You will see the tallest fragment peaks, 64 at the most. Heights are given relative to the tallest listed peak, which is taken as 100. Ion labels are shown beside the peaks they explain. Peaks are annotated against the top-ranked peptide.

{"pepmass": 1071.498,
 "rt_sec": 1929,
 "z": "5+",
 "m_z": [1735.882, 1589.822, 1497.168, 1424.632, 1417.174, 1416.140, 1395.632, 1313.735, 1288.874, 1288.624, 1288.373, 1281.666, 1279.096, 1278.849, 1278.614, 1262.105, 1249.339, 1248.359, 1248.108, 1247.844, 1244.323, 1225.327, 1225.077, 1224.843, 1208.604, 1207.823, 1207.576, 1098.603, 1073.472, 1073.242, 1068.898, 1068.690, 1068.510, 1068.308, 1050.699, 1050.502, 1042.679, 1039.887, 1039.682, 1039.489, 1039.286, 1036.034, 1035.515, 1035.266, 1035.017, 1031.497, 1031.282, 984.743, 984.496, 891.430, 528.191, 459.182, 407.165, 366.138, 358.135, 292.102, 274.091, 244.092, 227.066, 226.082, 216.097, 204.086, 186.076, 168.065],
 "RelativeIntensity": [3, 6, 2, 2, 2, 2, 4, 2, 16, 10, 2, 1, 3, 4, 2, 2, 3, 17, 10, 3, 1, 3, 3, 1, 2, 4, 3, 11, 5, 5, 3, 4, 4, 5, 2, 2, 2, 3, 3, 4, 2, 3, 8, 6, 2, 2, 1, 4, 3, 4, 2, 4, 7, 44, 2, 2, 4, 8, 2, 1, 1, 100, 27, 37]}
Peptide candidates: unidentified
Measured neutral mass: 5352.454 Da

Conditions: Peptides were generated by digestion with trypsin. The technique used to fragment the peptides was HCD.